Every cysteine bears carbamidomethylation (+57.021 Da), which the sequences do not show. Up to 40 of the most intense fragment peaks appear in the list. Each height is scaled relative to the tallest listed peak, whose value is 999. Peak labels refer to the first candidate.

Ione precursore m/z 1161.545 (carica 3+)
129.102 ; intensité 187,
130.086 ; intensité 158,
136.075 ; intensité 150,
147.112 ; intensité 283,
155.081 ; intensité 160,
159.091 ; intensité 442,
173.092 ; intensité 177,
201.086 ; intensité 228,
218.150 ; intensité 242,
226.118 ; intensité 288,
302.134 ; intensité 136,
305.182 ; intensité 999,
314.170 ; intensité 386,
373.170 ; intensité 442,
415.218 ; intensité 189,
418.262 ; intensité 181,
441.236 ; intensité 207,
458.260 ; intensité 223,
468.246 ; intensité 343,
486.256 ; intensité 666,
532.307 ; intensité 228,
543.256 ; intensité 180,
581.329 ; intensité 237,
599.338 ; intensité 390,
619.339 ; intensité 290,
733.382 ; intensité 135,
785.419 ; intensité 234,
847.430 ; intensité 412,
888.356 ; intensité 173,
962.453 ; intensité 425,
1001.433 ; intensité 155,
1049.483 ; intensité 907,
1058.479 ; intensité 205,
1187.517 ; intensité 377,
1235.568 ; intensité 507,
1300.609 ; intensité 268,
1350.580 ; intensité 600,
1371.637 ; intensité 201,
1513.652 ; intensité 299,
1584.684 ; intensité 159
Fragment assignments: 147.112 (y1), 218.150 (y2), 305.182 (y3), 418.262 (y4), 532.307 (y5), 619.339 (y6), 733.382 (y7), 847.430 (y8), 962.453 (y9), 1049.483 (y10), 1235.568 (y11), 1350.580 (y12), 1513.652 (y13), 1584.684 (y14), 173.092 (b2), 373.170 (b4), 486.256 (b5), 599.338 (b6), 785.419 (b7), 129.102 (y1-H2O), 130.086 (y1-NH3), 155.081 (b2-H2O), 226.118 (b3-H2O), 468.246 (b5-H2O), 581.329 (b6-H2O), 458.260 (a5), 201.086 (internal AE), 302.134 (internal TAE), 314.170 (internal AEL), 415.218 (internal TAEL), 543.256 (internal WLNE), 136.075 (imm. Y), 159.091 (imm. W)
Candidate sequences:
#1 ATAELIWLNEKEEEELAYDWSDNNSNISAK	99%
Chemical formula: C152H228N38O56
Theoretical neutral mass: 3481.6161 Da
Matched intensity: 87%
Backbone bonds with an ion: 19 of 29
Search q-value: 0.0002

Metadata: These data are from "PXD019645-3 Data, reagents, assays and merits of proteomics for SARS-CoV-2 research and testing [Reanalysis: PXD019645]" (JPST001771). Recorded for this sample: material: cells. Protease used: trypsin. Measurements were performed with Orbitrap Fusion Lumos as the instrument.